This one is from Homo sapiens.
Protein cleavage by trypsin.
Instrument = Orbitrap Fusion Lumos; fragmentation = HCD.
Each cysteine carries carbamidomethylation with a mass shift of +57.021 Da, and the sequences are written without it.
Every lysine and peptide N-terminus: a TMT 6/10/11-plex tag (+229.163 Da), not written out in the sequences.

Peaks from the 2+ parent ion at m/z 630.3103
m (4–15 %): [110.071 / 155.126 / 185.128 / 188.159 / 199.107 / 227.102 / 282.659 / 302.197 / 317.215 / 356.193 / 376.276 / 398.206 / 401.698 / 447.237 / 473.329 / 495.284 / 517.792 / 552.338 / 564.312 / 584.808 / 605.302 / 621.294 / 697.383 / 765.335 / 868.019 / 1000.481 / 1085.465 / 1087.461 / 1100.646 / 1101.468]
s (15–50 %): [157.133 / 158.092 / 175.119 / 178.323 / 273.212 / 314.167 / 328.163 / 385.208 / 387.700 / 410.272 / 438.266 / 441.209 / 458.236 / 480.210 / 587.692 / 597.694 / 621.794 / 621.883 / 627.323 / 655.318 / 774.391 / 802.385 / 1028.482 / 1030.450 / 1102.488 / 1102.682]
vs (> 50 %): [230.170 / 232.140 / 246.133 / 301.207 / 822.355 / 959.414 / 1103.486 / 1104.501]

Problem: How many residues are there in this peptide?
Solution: 9 residues in total.

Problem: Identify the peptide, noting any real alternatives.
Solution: AHGCFPEGR
Estimated confidence: 99%
Could also be: none close

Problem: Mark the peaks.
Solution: y_1 175.119 | y_2 232.140 | y_4 458.236 | y_5 605.302 | y_6 765.335 | y_7 822.355 | y_8 959.414 | y_8²⁺ 480.210 | b_1 301.207 | b_2 438.266 | b_3 495.284 | b_4 655.318 | b_4²⁺ 328.163 | b_5 802.385 | b_5²⁺ 401.698 | b_7 1028.482 | y_1-NH3 158.092 | y_4-NH3 441.209 | a_1 273.212 | a_2 410.272 | a_4 627.323 | a_5 774.391 | a_7 1000.481 | precursor-NH3²⁺ 621.794 | int(PE-CO) 199.107 | int(PE) 227.102 | immonium H 110.071 | whole tag 230.170

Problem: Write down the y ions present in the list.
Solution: y1, y2, y4, y5, y6, y7 and y8.

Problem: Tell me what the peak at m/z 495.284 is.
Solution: Peak m/z 495.284 -> b_3: the first 3 residues (AHG), charge 1+.

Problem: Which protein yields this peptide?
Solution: Interferon regulatory factor 2-binding protein 2 (IRF2BP2, Q7Z5L9), residues 62 to 70.

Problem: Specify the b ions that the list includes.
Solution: b1, b2, b3, b4, b5 and b7.